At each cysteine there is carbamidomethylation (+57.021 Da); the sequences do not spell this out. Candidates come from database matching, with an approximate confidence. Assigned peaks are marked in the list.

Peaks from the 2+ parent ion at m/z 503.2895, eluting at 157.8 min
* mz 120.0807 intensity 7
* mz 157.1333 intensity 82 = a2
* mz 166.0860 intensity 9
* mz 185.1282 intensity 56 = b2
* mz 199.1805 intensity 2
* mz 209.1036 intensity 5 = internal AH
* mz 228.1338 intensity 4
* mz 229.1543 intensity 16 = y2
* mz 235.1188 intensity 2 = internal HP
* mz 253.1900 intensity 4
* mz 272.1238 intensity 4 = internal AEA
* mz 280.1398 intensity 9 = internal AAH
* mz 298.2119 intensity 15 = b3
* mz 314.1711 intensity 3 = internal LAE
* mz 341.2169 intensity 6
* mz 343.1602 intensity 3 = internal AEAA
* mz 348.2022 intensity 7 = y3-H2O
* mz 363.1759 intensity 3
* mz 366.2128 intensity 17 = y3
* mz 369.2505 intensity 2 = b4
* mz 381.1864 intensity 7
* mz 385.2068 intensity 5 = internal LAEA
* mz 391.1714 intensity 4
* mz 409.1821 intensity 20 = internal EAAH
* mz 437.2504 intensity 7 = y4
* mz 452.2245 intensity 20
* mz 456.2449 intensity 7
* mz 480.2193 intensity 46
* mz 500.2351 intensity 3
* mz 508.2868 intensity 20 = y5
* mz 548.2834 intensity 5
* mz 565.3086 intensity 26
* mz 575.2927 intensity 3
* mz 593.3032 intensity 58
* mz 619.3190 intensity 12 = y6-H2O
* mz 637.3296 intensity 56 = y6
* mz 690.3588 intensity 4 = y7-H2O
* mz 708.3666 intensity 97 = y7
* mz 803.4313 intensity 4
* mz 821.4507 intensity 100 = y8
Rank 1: AILAEAAHPL
How sure: very strong
Chemical formula: C46H76N12O13
Calculated mass: 1004.5655 Da
Precursor error: -1.0 ppm
Explained intensity: 72%
Taxon: Schaalia odontolytica
Measured neutral mass: 1004.564 Da

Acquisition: Derived from Schaalia odontolytica. Sample conditions: material: cell wall; medium: brain heart infusion (BHI) broth; time: 24 h growth; extract: mutanolysin-released cell wall proteins. The digestion used trypsin. Instrument = Orbitrap Fusion.